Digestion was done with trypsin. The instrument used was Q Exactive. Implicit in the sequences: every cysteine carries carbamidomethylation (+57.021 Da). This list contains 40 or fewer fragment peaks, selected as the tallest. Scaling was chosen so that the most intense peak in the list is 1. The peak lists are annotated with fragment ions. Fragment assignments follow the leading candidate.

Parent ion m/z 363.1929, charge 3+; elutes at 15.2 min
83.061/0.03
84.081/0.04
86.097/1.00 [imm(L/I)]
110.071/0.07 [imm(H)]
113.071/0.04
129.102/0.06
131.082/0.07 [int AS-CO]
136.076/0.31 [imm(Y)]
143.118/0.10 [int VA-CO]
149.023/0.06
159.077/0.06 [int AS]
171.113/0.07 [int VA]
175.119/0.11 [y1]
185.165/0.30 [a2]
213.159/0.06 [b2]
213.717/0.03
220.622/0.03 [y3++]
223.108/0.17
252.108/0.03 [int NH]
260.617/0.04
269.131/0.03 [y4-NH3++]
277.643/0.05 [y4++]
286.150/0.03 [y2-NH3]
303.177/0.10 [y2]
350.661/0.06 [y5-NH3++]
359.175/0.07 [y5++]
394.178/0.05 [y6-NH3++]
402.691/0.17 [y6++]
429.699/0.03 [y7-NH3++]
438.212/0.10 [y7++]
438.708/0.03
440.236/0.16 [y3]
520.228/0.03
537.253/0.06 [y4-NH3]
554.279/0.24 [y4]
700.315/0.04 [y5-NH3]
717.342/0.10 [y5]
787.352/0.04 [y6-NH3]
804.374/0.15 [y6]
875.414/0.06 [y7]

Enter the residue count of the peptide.
Length: 9 residues.

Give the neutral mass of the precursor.
That works out to 1086.557 Da: (m/z − 1.00728) × 3.

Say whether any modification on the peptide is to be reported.
No, none.

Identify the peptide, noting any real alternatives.
1. IVASYNHQR: 99%

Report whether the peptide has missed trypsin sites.
No site was missed.

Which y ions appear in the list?
y1, y2, y3, y4, y5, y6 and y7.